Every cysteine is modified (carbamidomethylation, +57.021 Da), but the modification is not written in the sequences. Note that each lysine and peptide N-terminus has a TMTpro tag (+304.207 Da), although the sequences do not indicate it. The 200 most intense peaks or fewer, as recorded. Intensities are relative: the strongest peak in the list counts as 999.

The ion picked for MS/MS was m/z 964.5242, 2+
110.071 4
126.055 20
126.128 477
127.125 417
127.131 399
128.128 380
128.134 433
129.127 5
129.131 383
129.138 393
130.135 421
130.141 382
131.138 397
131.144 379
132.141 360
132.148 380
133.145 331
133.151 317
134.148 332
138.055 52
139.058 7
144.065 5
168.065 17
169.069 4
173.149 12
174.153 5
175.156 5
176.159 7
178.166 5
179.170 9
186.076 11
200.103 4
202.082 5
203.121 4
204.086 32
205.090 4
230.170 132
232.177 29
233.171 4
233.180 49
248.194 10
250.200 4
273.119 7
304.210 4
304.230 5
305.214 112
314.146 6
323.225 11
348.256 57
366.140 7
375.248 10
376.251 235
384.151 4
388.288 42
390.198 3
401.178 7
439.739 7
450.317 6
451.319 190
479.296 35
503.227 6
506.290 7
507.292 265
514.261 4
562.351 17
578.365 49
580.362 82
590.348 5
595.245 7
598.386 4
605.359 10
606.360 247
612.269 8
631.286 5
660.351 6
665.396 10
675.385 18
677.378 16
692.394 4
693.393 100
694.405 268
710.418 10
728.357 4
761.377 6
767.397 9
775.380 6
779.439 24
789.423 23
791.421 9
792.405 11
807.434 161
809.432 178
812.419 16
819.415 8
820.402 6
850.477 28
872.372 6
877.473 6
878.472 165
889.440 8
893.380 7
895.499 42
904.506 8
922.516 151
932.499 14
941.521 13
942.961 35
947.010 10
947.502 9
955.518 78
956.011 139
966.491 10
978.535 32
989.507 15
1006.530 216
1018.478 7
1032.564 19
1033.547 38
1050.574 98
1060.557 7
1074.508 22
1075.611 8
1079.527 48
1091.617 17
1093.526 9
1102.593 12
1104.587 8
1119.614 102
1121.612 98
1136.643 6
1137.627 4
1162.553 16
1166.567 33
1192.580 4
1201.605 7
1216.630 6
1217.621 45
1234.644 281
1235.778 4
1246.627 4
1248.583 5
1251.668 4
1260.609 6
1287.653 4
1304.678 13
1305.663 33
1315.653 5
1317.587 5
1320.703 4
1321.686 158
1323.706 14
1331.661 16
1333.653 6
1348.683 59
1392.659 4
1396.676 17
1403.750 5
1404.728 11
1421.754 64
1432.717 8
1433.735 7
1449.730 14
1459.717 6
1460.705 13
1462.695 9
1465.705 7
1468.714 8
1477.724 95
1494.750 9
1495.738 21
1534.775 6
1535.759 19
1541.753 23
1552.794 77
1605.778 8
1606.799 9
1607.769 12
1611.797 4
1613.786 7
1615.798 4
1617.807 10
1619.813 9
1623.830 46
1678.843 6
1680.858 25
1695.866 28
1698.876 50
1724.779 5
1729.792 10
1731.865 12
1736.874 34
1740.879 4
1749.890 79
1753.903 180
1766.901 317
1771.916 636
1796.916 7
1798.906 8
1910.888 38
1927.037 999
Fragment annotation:
126.128  reporter ion
128.134  reporter ion
130.135  reporter ion
127.125  reporter ion
127.131  reporter ion
131.138  reporter ion
129.138  reporter ion
129.131  reporter ion
130.141  reporter ion
132.148  reporter ion
128.128  reporter ion
131.144  reporter ion
132.141  reporter ion
134.148  reporter ion
133.145  reporter ion
133.151  reporter ion
1234.644  b9
694.405  y3
507.292  b2
606.360  b3
376.251  b1
1006.530  b7
451.319  y1
809.432  y4
878.472  b6
807.434  b5
922.516  y5
956.011  precursor-17^2
305.214  tag ion
1119.614  b8
693.393  b4
1050.574  y6
1121.612  y7
1477.724  b11
580.362  y2
955.518  precursor-18^2
1552.794  y11
1421.754  y10
1348.683  b10
348.256  a1
578.365  a3
1217.621  b9-17
1033.547  y6-17
479.296  a2
1305.663  y9-17
978.535  a7
850.477  a6
779.439  a5
789.423  b5-18
1032.564  y6-18
1535.759  y11-17
675.385  b4-18
1091.617  a8
562.351  y2-18
677.378  y3-17
1331.661  b10-17
989.507  b7-17
1449.730  a11
1304.678  y9-18
1460.705  b11-17
1102.593  b8-17
792.405  y4-17
1404.728  y10-17
665.396  a4
791.421  y4-18
904.506  y5-18
1104.587  y7-17
273.119  int(SNA)
401.178  int(SNAQ)
1216.630  b9-18
1459.717  b11-18
314.146  int(NAQ)
1534.775  y11-18
1403.750  y10-18
129.127  reporter ion
202.082  int(SN)
200.103  int(AQ)
Best hit: AMVSNAQLDNEK
Reliability: secure, 99%
Modifications: only the fixed ones
Formula: C69[13C]14H140N18[15N]4O27S
Explained intensity: 73%
Bond coverage: 11 of 11

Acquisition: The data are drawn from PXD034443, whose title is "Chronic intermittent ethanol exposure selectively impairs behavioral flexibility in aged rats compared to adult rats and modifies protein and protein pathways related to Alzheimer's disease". Sampled organism(s): Rattus norvegicus. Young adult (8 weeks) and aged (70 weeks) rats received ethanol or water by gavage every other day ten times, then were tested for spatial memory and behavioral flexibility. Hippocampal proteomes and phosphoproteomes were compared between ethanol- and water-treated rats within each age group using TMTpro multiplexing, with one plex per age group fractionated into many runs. Digestion protease: trypsin. What were the spectra measured on? Q Exactive HF.